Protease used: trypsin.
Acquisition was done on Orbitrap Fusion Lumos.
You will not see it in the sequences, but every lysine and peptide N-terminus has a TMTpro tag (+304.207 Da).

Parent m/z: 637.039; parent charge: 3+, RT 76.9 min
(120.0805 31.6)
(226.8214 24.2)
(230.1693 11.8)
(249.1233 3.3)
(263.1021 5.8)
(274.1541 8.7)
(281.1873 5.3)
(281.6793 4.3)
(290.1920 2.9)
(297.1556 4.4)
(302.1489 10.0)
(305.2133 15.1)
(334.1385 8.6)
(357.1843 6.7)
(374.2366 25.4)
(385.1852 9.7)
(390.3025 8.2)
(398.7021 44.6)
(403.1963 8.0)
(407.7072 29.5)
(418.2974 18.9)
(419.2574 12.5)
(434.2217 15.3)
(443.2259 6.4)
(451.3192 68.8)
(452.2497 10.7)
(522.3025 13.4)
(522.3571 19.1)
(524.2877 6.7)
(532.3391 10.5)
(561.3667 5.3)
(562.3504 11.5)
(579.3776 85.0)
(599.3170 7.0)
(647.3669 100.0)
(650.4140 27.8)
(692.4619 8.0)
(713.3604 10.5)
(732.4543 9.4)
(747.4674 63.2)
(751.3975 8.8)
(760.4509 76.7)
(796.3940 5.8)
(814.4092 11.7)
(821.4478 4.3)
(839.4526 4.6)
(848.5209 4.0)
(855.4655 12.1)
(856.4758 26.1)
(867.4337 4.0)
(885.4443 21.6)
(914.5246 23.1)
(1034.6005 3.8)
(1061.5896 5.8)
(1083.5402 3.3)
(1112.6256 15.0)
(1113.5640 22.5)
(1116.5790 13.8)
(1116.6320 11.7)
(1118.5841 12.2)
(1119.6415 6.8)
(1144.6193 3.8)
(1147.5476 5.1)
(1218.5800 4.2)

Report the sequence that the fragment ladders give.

Precursor (3+) at m/z 637.039: neutral mass 1908.095 Da.

Reading from the C-terminal end, the y series starts at water plus a proton (19.018):
y1 451.3192: +432.3014 = K(+304.21)
y2 579.3776: +128.0584 = Q
y3 650.4140: +71.0364 = A
y4 747.4674: +97.0534 = P
y5 848.5209: +101.0535 = T
Subtract the last y ion from the whole peptide (MH+): 1060.58 = residues not identified by this step

Beginning at a proton (1.007), read the b ions from the N-terminus:
b1 419.2574: +418.2501 = N with the terminal +304.21
b2 532.3391: +113.0817 = L/I
b3 647.3669: +115.0278 = D
b4 760.4509: +113.0840 = L/I
b6 914.5246: +154.0737 = maybe G + P; order not shown
b7 1061.5896: +147.0650 = F

Putting the steps together: NLDL<gap 154.0737>FTPAQK. This is not a full sequence. I and L are not distinguished.

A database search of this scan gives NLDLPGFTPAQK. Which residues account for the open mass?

154.0737: PG, 154.074 by calculation
Its calculated mass is 1908.097 Da, and the precursor gives 1908.095.

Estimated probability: 0.99
Peak identities: {"b3": 647.3669, "y2": 579.3776, "b4": 760.4509, "y1": 451.3192, "y4": 747.4674, "immonium F": 120.0805, "y3": 650.4140, "y4++": 374.2366, "b6": 914.5246, "cleaved tag": 305.2133, "b1": 419.2574, "y2-NH3": 562.3504, "b2": 532.3391, "internal-PGF": 302.1489, "a4": 732.4543, "internal-PGFT": 403.1963, "b7": 1061.5896, "y2-H2O": 561.3667, "internal-PAQ": 297.1556, "y2-NH3++": 281.6793, "y5": 848.5209, "y7-H2O": 1034.6005, "b8-H2O": 1144.6193, "internal-FT": 249.1233, "y2++": 290.1920}
Apparently also in the isolation window: M(ox)FNTAFDALGAK [z=3] - y2 522.3571, b2 599.3170, y4 692.4619, b3 713.3604, b4 814.4092, b5 885.4443, b8 1218.5800